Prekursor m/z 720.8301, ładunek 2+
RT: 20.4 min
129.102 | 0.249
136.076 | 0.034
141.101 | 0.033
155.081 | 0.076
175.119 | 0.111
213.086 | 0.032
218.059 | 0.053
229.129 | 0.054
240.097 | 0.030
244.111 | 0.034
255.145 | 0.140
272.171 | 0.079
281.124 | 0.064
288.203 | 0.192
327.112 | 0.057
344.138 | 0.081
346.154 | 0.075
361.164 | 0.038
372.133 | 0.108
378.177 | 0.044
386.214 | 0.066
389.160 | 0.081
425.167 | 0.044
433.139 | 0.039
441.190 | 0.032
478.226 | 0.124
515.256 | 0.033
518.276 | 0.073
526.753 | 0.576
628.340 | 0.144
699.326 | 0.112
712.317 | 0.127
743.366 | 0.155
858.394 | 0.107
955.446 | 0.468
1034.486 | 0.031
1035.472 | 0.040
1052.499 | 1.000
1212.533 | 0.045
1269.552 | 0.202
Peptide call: (+43.01)-KGC(+57.02)PPDDIENPR
Confidence in the match: near certain
Other candidates: none close
Modifications: carbamylation on the N-terminus and carbamidomethylation on C3 | Intensity explained: 76% | From protein: Integrin beta-1 (ITGB1, P05556) | Organism: Homo sapiens | Residues the ladder does not order: none
Identified fragments:
ion	m/z
y1	175.12
y2	272.17
y3	386.21
y4	515.26
y5	628.34
y6	743.37
y7	858.39
y8	955.45
y8 2+	478.23
y9	1052.50
y9 2+	526.75
y10	1212.53
y11	1269.55
b2	229.13
b3	389.16
y2-NH3	255.15
y9-H2O	1034.49
y9-NH3	1035.47
b3-NH3	372.13
a3	361.16
precursor-NH3 2+	712.32
int. PD	213.09
int. GC(+57.02)	218.06
int. PPDD	425.17

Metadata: The biological source of the sample is Homo sapiens. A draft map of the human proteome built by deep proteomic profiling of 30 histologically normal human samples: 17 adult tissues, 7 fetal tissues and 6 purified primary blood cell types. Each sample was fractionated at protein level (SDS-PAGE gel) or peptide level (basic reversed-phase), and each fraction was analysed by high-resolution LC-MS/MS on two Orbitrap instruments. Sample conditions: clinical group: histologically normal; time: fetal; material: testis; extract: basic reversed-phase peptide fractionation; method: basic reversed-phase fractionation, LTQ Orbitrap Elite; fraction: 01. The protease here was trypsin. Tandem mass spectra were obtained by HCD.